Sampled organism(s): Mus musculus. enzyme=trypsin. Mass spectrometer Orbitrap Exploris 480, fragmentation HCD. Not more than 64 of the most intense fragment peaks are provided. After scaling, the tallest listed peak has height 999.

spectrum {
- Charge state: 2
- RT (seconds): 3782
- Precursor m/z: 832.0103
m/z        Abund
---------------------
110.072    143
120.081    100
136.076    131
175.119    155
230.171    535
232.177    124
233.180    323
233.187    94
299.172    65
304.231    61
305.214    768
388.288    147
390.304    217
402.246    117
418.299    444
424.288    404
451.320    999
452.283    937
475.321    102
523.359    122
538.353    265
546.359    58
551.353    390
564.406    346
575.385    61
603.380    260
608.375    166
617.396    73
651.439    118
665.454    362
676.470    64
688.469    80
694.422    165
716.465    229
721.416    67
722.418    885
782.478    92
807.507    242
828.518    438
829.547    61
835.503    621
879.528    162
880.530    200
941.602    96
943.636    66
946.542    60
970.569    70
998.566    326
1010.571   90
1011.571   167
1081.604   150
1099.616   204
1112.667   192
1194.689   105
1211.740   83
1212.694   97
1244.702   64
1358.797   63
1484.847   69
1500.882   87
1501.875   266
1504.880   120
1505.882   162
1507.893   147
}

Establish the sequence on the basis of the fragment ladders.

Precursor m/z 832.0103 at 2+ works out to 1662.006 Da neutral mass.

The y series is read from the C-terminus and starts from water plus a proton (19.018):
y1 451.320: +432.302 = K(+304.21)
y2 564.406: +113.086 = L/I
y3 665.454: +101.048 = T
y4 828.518: +163.064 = Y
y5 941.602: +113.084 = L/I
y7 1112.667: +171.065 = possibly G + N
y8 1211.740: +99.073 = V
Final y -> MH+: 451.27 = F with the terminal +304.21

b fragments, read from the N-terminus, starting with one proton (1.007):
b1 452.283: +451.276 = F with the terminal +304.21
b2 551.353: +99.070 = V
b3 608.375: +57.022 = G
b4 722.418: +114.043 = N
b5 835.503: +113.085 = L/I
b6 998.566: +163.063 = Y
b7 1099.616: +101.050 = T
b8 1212.694: +113.078 = L/I
Interval from the last b ion to the full peptide (MH+ less H2O): 432.31 = K(+304.21)

Match = [+304.2071]-FVGNIYTLK[+304.2071], mass (calc.) = 1662.000 Da. The ladders do not distinguish L from I.

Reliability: 0.99
Labelled peaks:
120.08,immonium F
136.08,immonium Y
305.21,cleaved tag
424.29,a1
451.32,y1
452.28,b1
523.36,a2
551.35,b2
564.41,y2
608.38,b3
665.45,y3
694.42,a4
722.42,b4
807.51,a5
828.52,y4
835.50,b5
941.60,y5
970.57,a6
998.57,b6
1081.60,b7-18
1099.62,b7
1112.67,y7
1194.69,b8-18
1211.74,y8
1212.69,b8
Likely interfering peptide: [+304.2071]-IGQLYMISK[+304.2071], 2+, precursor 831.00. Ions: b2 475.32, y2 538.35, b3 603.38, y3 651.44, b4 716.47, y4 782.48, b5 879.53, b6 1010.57